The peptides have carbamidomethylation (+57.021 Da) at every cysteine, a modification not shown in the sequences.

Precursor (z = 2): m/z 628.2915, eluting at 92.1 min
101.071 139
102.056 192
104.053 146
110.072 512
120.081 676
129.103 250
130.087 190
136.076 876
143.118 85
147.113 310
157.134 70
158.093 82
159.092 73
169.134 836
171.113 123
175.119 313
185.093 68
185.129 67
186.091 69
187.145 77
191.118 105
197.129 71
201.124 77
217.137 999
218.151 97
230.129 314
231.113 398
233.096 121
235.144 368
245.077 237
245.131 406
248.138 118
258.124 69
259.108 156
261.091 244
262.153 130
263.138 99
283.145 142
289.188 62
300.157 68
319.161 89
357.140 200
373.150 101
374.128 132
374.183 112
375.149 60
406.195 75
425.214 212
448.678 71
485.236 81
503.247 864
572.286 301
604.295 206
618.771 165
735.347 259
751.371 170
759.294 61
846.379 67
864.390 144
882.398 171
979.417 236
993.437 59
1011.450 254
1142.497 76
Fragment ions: 102.056 [imm E], 104.053 [imm M], 120.081 [imm F], 129.103 [y1-H2O], 130.087 [y1-NH3], 147.113 [y1], 217.137 [a2], 245.131 [b2], 319.161 [y3], 357.140 [int. PSGD], 406.195 [y4], 485.236 [y5-H2O], 503.247 [y5], 604.295 [y6], 751.371 [y7], 864.390 [y8-H2O], 882.398 [y8], 993.437 [y9-H2O], 1011.450 [y9], 1142.497 [y10]
Assignment: IMEMFTPSGDK
Estimated probability: 0.99
Modifications: none
Formula: C54H86N12O18S2
Monoisotopic mass: 1254.5624 Da
Precursor mass error: +4.8 ppm
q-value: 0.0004
Source protein: PAT complex subunit CCDC47 (ccdc-47, Q23382)
Location: 202-212
Observed mass: 1254.568 Da
Order taken from the database: G9-D10

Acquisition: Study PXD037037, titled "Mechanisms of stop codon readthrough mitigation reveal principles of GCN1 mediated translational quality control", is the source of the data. Organisms in this study: Caenorhabditis elegans and Homo sapiens. Proteins were subjected to digestion with trypsin. Run on Q Exactive HF, fragmented with HCD.